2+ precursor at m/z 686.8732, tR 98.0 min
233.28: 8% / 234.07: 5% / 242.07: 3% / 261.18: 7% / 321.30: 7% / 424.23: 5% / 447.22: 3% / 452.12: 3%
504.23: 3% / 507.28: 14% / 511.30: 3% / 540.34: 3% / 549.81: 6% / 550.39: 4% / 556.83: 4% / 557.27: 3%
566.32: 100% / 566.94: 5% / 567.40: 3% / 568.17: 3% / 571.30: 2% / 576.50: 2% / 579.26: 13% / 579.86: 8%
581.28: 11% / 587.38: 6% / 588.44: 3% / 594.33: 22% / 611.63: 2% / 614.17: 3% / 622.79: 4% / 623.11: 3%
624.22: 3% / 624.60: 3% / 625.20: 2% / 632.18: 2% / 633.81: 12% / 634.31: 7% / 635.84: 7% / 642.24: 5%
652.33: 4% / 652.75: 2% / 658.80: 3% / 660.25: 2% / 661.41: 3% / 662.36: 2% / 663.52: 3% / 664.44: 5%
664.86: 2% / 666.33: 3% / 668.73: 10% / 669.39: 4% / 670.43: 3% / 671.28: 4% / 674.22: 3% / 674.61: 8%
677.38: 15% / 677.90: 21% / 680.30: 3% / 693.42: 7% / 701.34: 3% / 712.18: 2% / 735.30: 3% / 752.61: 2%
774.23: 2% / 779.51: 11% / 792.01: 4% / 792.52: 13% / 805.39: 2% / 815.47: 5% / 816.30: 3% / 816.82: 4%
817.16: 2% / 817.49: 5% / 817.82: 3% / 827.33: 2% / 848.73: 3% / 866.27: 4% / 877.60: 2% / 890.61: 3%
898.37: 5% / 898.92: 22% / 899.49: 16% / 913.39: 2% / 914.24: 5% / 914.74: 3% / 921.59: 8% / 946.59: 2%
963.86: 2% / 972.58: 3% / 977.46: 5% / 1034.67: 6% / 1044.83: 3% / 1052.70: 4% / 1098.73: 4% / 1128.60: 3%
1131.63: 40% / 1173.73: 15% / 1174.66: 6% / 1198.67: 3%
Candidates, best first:
1) AGLPLEVVSWSSK (0.99)
PTMs: none
Share of listed intensity explained: 38%
Bonds covered: 7 of 12
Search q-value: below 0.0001
Protein's organism: Prymnesium parvum
Order taken from the database: A1-L3, P4-L5, S11-K13
Peaks accounted for: 507.28 y4+ | 594.33 y5+ +S | 693.42 y6+ +V | 792.52 y7+ +V | 921.59 y8+ +E | 1131.63 y10+ +PL | 566.32 y10++ | 581.28 b6+ | 779.51 b8+ +VV | 1052.70 b10+ +SW | 677.90 precursor-H2O++

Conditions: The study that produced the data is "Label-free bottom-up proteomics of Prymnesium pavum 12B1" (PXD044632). Organism(s): Prymnesium parvum. The sample: strain: 12B1; material: lyophilized cell pellet; extract: tryptic peptides (urea/SDS lysate). Digestion: trypsin. Which instrument and fragmentation? Orbitrap Fusion and CID. MS2 resolution: low (0.5 m/z tolerance).